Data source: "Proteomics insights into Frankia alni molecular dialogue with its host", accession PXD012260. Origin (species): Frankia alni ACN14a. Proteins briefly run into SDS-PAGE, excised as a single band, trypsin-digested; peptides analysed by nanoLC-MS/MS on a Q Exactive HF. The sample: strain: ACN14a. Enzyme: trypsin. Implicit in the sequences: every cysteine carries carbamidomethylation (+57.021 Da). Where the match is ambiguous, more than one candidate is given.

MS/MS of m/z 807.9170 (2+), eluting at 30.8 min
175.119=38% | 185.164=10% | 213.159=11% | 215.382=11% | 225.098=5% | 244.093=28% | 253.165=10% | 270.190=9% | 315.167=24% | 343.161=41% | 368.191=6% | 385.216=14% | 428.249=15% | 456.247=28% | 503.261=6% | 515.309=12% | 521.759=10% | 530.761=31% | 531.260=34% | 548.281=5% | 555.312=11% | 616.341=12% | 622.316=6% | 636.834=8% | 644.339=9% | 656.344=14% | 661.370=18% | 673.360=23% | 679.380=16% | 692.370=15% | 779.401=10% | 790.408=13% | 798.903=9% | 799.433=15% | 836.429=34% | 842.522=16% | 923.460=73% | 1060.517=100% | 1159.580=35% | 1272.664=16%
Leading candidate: GADVLVHSYGPTTAAR (99%)
Modifications: none; Molecular formula: C70H111N21O23; Calculated mass: 1613.8162 Da; Matched intensity: 79%; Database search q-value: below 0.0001; Protein match: Acyl-CoA transferases/carnitine dehydratase (FRAAL4675, Q0RGR9); Position in protein: 95-110; Precursor neutral mass: 1613.819 Da
Annotated peaks: 175.119 -> y1, 185.164 -> int VL-CO, 213.159 -> int VL, 225.098 -> int HS, 244.093 -> b3, 315.167 -> a4, 343.161 -> b4, 428.249 -> a5, 456.247 -> b5, 521.759 -> y10-H2O^2, 530.761 -> y10^2, 531.260 -> y10^2 isotope, 555.312 -> b6, 616.341 -> y6, 636.834 -> y12^2, 656.344 -> y7-NH3, 673.360 -> y7, 692.370 -> b7, 779.401 -> b8, 798.903 -> precursor-H2O^2, 836.429 -> y8, 923.460 -> y9, 1060.517 -> y10, 1159.580 -> y11, 1272.664 -> y12